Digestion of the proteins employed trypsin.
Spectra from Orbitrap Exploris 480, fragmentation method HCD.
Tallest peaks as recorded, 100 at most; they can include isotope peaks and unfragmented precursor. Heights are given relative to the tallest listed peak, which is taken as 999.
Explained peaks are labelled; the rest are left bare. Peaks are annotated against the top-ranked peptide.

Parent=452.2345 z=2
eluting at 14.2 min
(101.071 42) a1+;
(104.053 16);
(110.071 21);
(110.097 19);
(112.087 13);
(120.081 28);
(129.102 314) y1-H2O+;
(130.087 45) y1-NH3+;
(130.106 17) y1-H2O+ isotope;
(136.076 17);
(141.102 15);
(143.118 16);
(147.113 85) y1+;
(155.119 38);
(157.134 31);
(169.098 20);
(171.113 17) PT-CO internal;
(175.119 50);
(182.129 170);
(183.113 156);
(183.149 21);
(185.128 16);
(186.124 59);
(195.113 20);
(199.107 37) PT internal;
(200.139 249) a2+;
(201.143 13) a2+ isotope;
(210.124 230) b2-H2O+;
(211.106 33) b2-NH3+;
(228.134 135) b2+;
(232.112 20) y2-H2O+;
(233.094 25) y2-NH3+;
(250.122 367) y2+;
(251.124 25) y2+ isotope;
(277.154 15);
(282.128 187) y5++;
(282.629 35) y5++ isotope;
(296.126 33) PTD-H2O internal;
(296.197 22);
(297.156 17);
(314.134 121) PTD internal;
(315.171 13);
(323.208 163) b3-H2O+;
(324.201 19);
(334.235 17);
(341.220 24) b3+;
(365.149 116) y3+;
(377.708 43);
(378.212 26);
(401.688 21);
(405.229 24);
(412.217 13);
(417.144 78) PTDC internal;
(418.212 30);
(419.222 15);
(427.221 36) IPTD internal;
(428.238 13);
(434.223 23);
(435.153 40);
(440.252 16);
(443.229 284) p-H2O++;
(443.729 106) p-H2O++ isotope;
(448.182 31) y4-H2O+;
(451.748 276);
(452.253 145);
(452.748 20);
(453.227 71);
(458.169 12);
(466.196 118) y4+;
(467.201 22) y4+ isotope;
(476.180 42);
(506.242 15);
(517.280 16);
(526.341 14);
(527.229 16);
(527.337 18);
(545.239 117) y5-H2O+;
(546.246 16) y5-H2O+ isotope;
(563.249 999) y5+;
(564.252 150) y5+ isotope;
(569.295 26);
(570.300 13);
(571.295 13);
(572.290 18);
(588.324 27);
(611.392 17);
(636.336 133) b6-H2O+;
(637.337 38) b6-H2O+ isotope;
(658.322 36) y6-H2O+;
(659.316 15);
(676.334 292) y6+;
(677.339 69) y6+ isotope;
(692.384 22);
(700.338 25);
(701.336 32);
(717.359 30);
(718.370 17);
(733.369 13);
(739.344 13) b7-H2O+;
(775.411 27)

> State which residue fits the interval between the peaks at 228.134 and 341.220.
The distance between the peaks is 113.086, which fits the residue mass of leucine or isoleucine (L/I), 113.084.

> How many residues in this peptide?
8 residues.

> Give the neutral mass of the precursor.
902.454 Da, obtained as 2 × (m/z − 1.00728).

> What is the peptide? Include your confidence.
QVIPTDCK
Confidence in the match: 99%

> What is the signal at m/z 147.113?
Ion: y1+. m/z: 147.113. Corresponds to the last residue (K), charge 1+.

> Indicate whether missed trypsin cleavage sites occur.
Missed cleavages: none.